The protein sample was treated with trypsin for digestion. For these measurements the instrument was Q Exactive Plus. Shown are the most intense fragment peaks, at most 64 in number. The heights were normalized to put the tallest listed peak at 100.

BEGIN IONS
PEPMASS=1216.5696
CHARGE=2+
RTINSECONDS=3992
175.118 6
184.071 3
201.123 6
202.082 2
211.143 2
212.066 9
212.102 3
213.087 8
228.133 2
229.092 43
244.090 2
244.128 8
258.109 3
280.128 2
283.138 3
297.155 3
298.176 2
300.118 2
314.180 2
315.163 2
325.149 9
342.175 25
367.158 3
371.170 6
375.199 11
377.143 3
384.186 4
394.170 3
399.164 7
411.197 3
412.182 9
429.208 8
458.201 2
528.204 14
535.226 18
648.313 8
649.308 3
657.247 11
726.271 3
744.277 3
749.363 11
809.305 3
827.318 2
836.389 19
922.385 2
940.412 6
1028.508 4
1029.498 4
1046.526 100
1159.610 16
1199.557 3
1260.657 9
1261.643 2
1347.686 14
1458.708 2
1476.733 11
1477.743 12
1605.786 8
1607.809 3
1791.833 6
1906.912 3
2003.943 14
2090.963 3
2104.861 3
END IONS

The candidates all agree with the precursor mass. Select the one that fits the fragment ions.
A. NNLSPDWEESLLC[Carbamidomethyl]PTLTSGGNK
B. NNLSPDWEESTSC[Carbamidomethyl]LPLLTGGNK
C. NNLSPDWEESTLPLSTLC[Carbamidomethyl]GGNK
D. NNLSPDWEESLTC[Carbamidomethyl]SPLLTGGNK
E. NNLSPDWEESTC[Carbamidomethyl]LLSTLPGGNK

Answer C: NNLSPDWEESTLPLSTLC[Carbamidomethyl]GGNK.

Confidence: 99%
Peak annotations: 1046.526 [y10], 229.092 [b2], 342.175 [b3], 836.389 [y8], 535.226 [y5], 1159.610 [y11], 2003.943 [y18], 528.204 [int(PDWE)], 1347.686 [y13], 1477.743 [y14 M+1], 657.247 [int(PDWEE)], 749.363 [y7], 1476.733 [y14], 375.199 [y4], 212.066 [b2-NH3], 412.182 [b4-NH3], 1260.657 [y12], 325.149 [b3-NH3], 1605.786 [y15], 429.208 [b4], 213.087 [int(PD)], 244.128 [y2-NH3], 648.313 [y6], 399.164 [int(PDW)], 1791.833 [y16], 201.123 [int(LS)], 1029.498 [y10-NH3], 1028.508 [y10-H2O], 411.197 [b4-H2O], 297.155 [int(NLS-H2O)], 744.277 [int(PDWEES)], 2090.963 [y19], 300.118 [int(SPD)], 315.163 [int(NLS)], 1458.708 [y14-H2O], 228.133 [int(NL)], 314.180 [a3], 211.143 [int(LP)], 298.176 [int(LSP)]